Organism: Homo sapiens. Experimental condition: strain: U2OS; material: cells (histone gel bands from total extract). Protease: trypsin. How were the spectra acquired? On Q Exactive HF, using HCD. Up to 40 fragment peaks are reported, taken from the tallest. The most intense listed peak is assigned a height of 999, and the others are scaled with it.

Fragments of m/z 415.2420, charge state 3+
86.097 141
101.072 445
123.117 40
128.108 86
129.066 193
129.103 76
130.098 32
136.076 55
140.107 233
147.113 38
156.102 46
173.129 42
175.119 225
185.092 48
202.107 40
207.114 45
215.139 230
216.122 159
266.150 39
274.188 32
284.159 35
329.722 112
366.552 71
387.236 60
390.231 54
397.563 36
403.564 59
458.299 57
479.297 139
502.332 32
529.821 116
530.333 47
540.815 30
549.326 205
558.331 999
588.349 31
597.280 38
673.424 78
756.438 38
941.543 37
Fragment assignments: y1 (175.119), y4 (502.332), y5(2+) (329.722), y6(2+) (387.236), y7(2+) (479.297), y8(2+) (529.821), y9(2+) (558.331), b2 (129.066), y6-NH3 (756.438), y9-H2O(2+) (549.326), a2 (101.072), TL internal (215.139), imm(L/I) (86.097)
Rank 1: GAGTK[Propionyl]DRTLIR, 0.90
Modified residues: propionylation on K5
Explained intensity: 65%
Cleavages seen: 7 of 10
Source protein: Annexin A11 (ANXA11, P50995)
Taxon: Homo sapiens
Observed mass: 1242.704 Da
Order not shown by the fragments: G1-A2, T8-I10